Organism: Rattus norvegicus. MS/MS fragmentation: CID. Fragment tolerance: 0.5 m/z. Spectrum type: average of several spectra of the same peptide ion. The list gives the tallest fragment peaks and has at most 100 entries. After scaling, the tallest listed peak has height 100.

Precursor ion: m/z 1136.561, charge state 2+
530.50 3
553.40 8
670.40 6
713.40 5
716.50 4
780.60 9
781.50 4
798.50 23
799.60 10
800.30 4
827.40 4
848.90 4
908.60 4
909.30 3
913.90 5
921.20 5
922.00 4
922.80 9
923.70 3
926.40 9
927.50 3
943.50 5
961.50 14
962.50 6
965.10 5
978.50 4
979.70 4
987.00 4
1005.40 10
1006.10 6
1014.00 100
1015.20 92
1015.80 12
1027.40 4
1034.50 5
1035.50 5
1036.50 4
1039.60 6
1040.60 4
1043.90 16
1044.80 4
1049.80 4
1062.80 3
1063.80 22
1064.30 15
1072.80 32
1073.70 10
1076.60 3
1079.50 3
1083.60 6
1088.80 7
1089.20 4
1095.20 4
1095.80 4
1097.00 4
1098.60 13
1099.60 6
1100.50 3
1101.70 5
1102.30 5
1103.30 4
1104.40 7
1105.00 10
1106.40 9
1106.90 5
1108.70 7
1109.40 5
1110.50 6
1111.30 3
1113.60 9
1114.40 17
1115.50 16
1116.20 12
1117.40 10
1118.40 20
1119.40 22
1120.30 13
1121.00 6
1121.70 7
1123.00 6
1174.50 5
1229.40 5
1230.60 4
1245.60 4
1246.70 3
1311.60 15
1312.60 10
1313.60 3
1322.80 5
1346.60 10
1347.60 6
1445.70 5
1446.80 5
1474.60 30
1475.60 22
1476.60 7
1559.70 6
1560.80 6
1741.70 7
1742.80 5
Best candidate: GEIEFHNVTFHYPSRPDVK
Match probability: 0.99
Formula: C104H150N28O30
Intensity explained: 37%
Stretches of unproven order: G1-I3, P13-D17, V18-K19
Labelled peaks:
713.40,b6
780.60,y13++
798.50,y7
799.60,y7 13C
827.40,b7
848.90,y14++
922.80,y15++
926.40,b8
927.50,b8 13C
943.50,y8-H2O
961.50,y8
962.50,y8 13C
987.00,y16++
1014.00,b17++
1027.40,b9
1098.60,y9
1099.60,y9 13C
1174.50,b10
1245.60,y10
1246.70,y10 13C
1311.60,b11
1312.60,b11 13C
1346.60,y11
1347.60,y11 13C
1445.70,y12
1474.60,b12
1475.60,b12 13C
1559.70,y13
1560.80,y13 13C